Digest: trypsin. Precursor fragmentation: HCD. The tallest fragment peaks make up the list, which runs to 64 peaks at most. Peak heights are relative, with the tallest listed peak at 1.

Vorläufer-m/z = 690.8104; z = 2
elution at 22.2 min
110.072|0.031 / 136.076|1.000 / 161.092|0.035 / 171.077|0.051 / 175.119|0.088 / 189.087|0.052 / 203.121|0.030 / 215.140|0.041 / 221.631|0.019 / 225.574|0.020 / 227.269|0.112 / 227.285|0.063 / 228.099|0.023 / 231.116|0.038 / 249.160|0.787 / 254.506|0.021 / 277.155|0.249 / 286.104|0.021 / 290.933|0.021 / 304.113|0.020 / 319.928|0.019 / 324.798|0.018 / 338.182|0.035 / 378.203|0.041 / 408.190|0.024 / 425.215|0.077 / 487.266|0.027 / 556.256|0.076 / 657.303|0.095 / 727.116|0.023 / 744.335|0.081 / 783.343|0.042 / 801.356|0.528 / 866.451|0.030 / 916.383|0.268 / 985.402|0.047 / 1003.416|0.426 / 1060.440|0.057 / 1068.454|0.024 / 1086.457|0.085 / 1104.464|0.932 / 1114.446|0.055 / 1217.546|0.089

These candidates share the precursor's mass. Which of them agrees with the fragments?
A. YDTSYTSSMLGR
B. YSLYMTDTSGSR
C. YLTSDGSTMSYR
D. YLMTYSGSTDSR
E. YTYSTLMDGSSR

Result: C, YLTSDGSTMSYR.

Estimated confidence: confident
What each peak is: immonium Y (136.076) | y10 (1104.464) | a2 (249.160) | y7 (801.356) | y9 (1003.416) | y8 (916.383) | b2 (277.155) | y5 (657.303) | y11 (1217.546) | y1 (175.119) | y10-H2O (1086.457) | y6 (744.335) | y3 (425.215) | y4 (556.256) | TS internal (189.087) | TS-H2O internal (171.077) | y9-H2O (985.402) | y7-H2O (783.343) | b3 (378.203) | LT internal (215.140) | TS-CO internal (161.092) | y2 (338.182) | y3-NH3 (408.190) | TSD-H2O internal (286.104) | TSD internal (304.113)